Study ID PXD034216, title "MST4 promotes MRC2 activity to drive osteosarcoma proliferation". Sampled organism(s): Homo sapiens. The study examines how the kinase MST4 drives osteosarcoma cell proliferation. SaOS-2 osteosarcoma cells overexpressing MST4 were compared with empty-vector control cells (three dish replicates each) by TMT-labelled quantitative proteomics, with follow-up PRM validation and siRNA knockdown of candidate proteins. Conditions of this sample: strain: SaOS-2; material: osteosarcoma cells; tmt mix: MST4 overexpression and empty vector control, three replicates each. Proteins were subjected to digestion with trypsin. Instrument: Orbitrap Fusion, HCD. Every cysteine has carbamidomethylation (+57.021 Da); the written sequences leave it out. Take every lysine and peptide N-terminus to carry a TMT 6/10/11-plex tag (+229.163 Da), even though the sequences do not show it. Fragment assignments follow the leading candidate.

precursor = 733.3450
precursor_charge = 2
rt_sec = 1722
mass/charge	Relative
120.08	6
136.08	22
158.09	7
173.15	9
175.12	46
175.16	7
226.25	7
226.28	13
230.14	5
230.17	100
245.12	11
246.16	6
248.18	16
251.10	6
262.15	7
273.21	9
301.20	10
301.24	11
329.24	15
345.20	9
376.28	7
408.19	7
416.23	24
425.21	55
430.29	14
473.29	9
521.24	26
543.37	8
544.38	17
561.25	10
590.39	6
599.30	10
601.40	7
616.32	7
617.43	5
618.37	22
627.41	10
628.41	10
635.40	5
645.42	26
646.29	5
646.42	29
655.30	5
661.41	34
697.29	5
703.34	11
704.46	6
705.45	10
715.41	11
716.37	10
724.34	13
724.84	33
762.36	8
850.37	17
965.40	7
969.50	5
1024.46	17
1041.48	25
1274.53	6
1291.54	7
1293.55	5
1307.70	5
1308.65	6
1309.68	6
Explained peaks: y1 +R at 175.12, y2 +S at 262.15, y3 +Y at 425.21, y6 +YFD at 850.37, y7 +D at 965.40, y8++ +R at 561.25, b1 +D at 345.20, b3 +RD at 616.32, b6 +YFD at 1041.48, b6++ at 521.24, b8++ +YS at 646.29, y1-NH3 at 158.09, y2-NH3 at 245.12, y3-NH3 at 408.19, b3-NH3 at 599.30, b4-NH3 at 762.36, b6-NH3 at 1024.46, b8-NH3 at 1274.53, precursor-H2O++ at 724.34, precursor-NH3++ at 724.84, F immonium at 120.08, Y immonium at 136.08, tag ion at 230.17
Possible peptides:
1) DRDYFDYSR (almost certain, 98%)
Mods: only the fixed ones
Monoisotopic mass: 1464.6836 Da
Precursor mass error: -5.6 ppm
Intensity explained: 51%
Bonds covered: 6 of 8
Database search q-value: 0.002
Protein: Pre-mRNA-splicing factor CWC22 homolog (CWC22, Q9HCG8)
Protein positions: 42-50
Neutral mass: 1464.675 Da